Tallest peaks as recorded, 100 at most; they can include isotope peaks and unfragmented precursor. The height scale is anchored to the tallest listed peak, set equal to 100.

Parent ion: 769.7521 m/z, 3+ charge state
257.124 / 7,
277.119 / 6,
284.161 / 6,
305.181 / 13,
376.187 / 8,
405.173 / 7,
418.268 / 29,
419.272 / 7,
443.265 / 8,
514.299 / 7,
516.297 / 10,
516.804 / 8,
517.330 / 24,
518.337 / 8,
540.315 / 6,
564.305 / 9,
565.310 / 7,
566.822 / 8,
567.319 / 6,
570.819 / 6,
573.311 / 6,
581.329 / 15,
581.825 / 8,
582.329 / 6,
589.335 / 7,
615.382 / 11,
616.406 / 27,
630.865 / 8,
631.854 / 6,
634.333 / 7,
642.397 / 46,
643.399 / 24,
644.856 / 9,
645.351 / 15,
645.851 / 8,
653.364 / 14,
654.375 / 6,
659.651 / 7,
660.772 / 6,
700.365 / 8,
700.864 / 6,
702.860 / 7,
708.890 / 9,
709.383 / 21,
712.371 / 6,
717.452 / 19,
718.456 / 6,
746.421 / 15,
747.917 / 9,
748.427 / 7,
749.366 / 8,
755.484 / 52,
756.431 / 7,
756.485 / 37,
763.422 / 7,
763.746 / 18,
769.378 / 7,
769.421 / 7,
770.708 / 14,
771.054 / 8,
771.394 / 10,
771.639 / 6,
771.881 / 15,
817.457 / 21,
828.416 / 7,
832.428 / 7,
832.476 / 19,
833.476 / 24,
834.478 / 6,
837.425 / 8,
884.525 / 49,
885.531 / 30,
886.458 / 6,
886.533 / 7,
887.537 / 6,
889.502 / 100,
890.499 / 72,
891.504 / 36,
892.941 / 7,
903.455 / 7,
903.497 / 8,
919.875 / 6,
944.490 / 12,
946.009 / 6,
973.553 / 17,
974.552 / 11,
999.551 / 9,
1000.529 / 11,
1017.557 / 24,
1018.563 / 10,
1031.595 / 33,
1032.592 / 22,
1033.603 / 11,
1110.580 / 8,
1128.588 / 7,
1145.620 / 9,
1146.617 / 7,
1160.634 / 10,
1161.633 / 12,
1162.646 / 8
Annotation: y3 = 305.181; y4 = 418.268; y4 isotope = 419.272; y5 = 517.330; y5 isotope = 518.337; y11-H2O 2+ = 564.305; y11 2+ = 573.311; y6 = 616.406; y13-NH3 2+ = 702.860; y7 = 717.452; y7 isotope = 718.456; prec-H2O 3+ = 763.746; y15 2+ = 832.428; y8 = 832.476; b15-H2O 2+ = 837.425; y9 = 889.502; y9 isotope = 890.499; y9 2nd isotope = 891.504; y10-H2O = 999.551; y10-NH3 = 1000.529; y10 = 1017.557; y10 isotope = 1018.563; y11-NH3 = 1128.588; y11 = 1145.620; y11 isotope = 1146.617
Likeliest peptide: KPVYGVIEFEQQGDTVVITGK
How sure: high, 99%
PTMs: none
Molecular formula: C105H167N25O33
Monoisotopic mass: 2306.2158 Da
Backbone bonds with an ion: 10 of 20
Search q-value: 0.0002
Measured neutral mass: 2306.234 Da
Order taken from the database: K1-V6, I7-E10, T19-K21

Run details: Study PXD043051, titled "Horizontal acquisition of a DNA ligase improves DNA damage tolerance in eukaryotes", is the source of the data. The sample derives from Adineta vaga. Conditions of this sample: material: whole animal soluble protein extract. For digestion, trypsin was used. Instrument | timsTOF Pro.